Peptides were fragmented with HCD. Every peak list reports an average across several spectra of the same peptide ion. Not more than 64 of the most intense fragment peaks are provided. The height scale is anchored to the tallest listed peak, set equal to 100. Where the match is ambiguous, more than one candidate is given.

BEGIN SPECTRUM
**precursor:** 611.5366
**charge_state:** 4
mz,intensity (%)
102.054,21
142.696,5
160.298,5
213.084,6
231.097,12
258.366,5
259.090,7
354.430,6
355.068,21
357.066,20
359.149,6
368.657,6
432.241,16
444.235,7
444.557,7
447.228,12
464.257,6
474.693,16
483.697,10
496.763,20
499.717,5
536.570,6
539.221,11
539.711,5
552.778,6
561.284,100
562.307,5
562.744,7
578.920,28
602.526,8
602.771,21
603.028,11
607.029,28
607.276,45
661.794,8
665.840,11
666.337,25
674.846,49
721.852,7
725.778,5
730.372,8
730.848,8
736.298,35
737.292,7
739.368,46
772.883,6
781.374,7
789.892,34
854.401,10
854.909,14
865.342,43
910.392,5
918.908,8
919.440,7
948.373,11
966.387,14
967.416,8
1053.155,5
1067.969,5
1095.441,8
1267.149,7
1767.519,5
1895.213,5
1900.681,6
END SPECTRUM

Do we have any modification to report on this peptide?
Yes, an iTRAQ 4-plex tag on the N-terminus, carbamidomethylation on C4 and an iTRAQ 4-plex tag on K17.

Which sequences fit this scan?
1. [+144.1021]-SNTC[+57.0215]EETEQVEETSNNK[+144.1021]R - 0.99

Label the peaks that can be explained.
immonium E at 102.054, ET-H2O internal at 213.084, ET internal at 231.097, EE internal at 259.090, TEQ internal at 359.149, y6++ at 432.241, b3+ at 447.228, y7++ at 496.763, y8-NH3++ at 552.778, y8++ at 561.284, parent-H2O++++ at 607.029, parent-H2O++++ isotope at 607.276, y10-H2O++ at 665.840, y10-NH3++ at 666.337, y10++ at 674.846, y11-H2O++ at 730.372, y11-NH3++ at 730.848, b5+ at 736.298, b5+ isotope at 737.292, y11++ at 739.368, y12-NH3++ at 781.374, y12++ at 789.892, y13++ at 854.401, y13++ isotope at 854.909, b6+ at 865.342, b7-H2O+ at 948.373, b7+ at 966.387, b8+ at 1095.441

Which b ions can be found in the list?
b3, b5, b6, b7 and b8.

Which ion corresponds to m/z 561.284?
m/z 561.284, ion y8++, the last 8 residues (EETSNNKR), charge 2+.